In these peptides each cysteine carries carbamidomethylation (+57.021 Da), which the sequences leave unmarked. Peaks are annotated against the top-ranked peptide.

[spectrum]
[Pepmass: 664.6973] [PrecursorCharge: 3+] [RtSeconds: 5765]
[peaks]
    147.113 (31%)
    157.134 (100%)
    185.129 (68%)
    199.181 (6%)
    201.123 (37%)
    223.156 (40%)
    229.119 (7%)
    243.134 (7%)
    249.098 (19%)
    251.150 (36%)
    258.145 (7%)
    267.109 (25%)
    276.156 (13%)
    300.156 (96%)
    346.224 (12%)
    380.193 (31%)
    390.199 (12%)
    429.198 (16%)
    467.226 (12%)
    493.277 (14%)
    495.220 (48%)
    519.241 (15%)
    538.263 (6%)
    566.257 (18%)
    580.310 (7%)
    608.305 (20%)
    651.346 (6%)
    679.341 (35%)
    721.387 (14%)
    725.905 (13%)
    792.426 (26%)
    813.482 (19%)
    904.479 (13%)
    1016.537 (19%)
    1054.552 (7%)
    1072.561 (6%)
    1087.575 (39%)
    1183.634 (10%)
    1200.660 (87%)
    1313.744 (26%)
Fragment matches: 147.113 -> y1, 157.134 -> a2, 185.129 -> b2, 201.123 -> int. DL-CO, 223.156 -> int. HI-CO, 229.119 -> int. DL, 243.134 -> int. LE, 249.098 -> int. EH-H2O, 251.150 -> int. HI, 258.145 -> y2-H2O, 267.109 -> int. EH, 276.156 -> y2, 300.156 -> b3, 380.193 -> int. LEH, 390.199 -> y3, 429.198 -> int. ADLE, 493.277 -> int. LEHI, 495.220 -> int. DLEH, 519.241 -> y4, 651.346 -> a6, 679.341 -> b6, 725.905 -> y12++, 792.426 -> b7, 904.479 -> y15++, 1016.537 -> y8, 1087.575 -> y9, 1183.634 -> y10-NH3, 1200.660 -> y10, 1313.744 -> y11
Shortlist:
- IADLEHILALLRDENEK (confidence 0.99)
Elemental formula: C87H146N24O29; Monoisotopic mass: 1991.0688 Da; Share of listed intensity explained: 88%; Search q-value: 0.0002

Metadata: Enzyme used for proteolysis: trypsin. Acquisition was done on Q Exactive.